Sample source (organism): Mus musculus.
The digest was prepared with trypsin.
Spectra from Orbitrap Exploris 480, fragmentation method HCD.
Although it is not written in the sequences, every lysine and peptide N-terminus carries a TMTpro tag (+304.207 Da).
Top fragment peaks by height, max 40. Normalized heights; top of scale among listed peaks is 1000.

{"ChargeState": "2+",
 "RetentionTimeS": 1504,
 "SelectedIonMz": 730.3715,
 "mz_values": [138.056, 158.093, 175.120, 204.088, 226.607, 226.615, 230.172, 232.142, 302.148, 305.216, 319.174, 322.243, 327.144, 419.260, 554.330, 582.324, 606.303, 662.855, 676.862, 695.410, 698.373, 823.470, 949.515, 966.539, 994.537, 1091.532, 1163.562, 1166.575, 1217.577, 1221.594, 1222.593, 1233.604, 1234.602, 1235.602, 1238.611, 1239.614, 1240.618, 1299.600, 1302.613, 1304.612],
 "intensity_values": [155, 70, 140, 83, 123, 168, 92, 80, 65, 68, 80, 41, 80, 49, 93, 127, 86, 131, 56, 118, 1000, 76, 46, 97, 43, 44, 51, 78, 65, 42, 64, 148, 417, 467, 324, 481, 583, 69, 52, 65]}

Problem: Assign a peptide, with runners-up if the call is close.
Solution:
1. GGYLQGNM(ox)SGR, 0.99

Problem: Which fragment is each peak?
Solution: y_1 (175.120) | y_2 (232.142) | y_3 (319.174) | b_2 (419.260) | b_3 (582.324) | b_4 (695.410) | b_5 (823.470) | b_7 (994.537) | y_1-NH3 (158.093) | y_3-NH3 (302.148) | a_3 (554.330) | a_7 (966.539) | precursor-CH4SO^2 (698.373) | whole tag (305.216)

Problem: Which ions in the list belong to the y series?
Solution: y1, y2 and y3.